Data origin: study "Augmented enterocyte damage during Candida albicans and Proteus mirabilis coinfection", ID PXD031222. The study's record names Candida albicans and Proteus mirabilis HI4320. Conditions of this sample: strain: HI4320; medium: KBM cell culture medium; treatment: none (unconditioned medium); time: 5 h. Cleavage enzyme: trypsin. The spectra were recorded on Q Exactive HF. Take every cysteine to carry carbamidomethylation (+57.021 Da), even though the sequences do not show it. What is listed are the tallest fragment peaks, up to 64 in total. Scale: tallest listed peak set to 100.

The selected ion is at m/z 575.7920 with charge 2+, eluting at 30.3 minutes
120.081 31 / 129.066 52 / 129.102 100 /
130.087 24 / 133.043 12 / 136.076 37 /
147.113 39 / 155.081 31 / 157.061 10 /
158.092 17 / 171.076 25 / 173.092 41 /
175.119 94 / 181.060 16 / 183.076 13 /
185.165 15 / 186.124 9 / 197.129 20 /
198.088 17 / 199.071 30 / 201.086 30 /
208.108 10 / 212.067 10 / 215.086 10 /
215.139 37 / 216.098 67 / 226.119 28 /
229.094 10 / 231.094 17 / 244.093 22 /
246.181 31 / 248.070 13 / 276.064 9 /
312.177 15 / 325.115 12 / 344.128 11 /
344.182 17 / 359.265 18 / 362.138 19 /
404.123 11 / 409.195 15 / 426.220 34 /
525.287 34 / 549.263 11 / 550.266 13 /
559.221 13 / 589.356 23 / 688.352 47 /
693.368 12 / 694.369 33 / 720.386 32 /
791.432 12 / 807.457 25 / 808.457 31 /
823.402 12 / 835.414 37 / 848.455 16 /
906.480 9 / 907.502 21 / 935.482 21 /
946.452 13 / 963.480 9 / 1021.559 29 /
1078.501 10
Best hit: TNSGAMTEIVK
How sure: confident, 99%
Other contenders: none
PTMs: none
Elemental formula: C47H83N13O18S
Theoretical neutral mass: 1149.5700 Da
Mass error: -0.5 ppm
Share of listed intensity explained: 29%
From protein: Flagellar hook-associated protein 2 (fliD, B4EYK6)
Observed mass: 1149.569 Da
Residues the ladder does not order: T1-N2, A5-M6, T7-E8
Annotated peaks: y1 +K (147.113), y2 +V (246.181), y3 +I (359.265), y5 +TE (589.356), y7 +AM (791.432), y8 +G (848.455), y9 +S (935.482), b2 +TN (216.098), y1-H2O (129.102), y1-NH3 (130.087), b2-H2O (198.088), b2-NH3 (199.071), internal MTE-H2O (344.128), internal TEI (344.182), internal MTE (362.138)
Likely co-fragmented peptide: EAAESCDQFYVNHR, 3+, precursor 575.91. Ions: y1 (175.119), b2 (201.086), y2 (312.177), y3 (426.220), y4 (525.287), y5 (688.352), y7 (963.480), y8 (1078.501)